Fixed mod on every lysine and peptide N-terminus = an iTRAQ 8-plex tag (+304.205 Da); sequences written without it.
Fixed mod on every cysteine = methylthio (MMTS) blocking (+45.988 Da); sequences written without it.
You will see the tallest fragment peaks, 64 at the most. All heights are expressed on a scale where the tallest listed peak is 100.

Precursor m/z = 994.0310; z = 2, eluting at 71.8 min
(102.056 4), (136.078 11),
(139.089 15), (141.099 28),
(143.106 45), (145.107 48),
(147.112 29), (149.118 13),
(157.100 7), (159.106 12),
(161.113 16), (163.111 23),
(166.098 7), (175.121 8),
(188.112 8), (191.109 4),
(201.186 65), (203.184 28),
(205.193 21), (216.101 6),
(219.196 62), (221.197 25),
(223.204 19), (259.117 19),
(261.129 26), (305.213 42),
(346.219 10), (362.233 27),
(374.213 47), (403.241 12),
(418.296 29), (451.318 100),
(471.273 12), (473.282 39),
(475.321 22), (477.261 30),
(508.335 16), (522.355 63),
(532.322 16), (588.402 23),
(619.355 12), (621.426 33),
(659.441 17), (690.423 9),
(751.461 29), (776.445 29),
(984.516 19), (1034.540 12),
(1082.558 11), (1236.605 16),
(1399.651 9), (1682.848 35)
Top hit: GILAMDESN[+0.9840]ATAGK, probability 98%
Modifications: deamidation on N9
Formula: C70[13C]14H143N21[15N]2O29S
Theoretical neutral mass: 1986.0553 Da
Mass error: -4.0 ppm
Matched intensity: 28%
Peak annotations:
(102.056 4) <E immonium>, (136.078 11) <?>,
(139.089 15) <?>, (141.099 28) <?>,
(143.106 45) <?>, (145.107 48) <?>,
(147.112 29) <?>, (149.118 13) <?>,
(157.100 7) <?>, (159.106 12) <?>,
(161.113 16) <?>, (163.111 23) <?>,
(166.098 7) <?>, (175.121 8) <?>,
(188.112 8) <?>, (191.109 4) <?>,
(201.186 65) <?>, (203.184 28) <?>,
(205.193 21) <?>, (216.101 6) <?>,
(219.196 62) <?>, (221.197 25) <?>,
(223.204 19) <?>, (259.117 19) <?>,
(261.129 26) <?>, (305.213 42) <whole tag>,
(346.219 10) <?>, (362.233 27) <b1>,
(374.213 47) <?>, (403.241 12) <?>,
(418.296 29) <?>, (451.318 100) <y1>,
(471.273 12) <?>, (473.282 39) <?>,
(475.321 22) <b2>, (477.261 30) <y7^2>,
(508.335 16) <y2>, (522.355 63) <?>,
(532.322 16) <?>, (588.402 23) <b3>,
(619.355 12) <?>, (621.426 33) <?>,
(659.441 17) <b4>, (690.423 9) <?>,
(751.461 29) <y5>, (776.445 29) <?>,
(984.516 19) <?>, (1034.540 12) <b7>,
(1082.558 11) <y8>, (1236.605 16) <b9>,
(1399.651 9) <y11>, (1682.848 35) <?>

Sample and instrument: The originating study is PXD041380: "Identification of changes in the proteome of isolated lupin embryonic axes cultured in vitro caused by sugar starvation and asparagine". Species listed for the study: Lupinus albus and Lupinus mutabilis. Recorded for this sample: material: embryonic axes; time: 96 h in vitro culture; medium: Heller medium. Enzyme: trypsin. Data were collected on Q Exactive.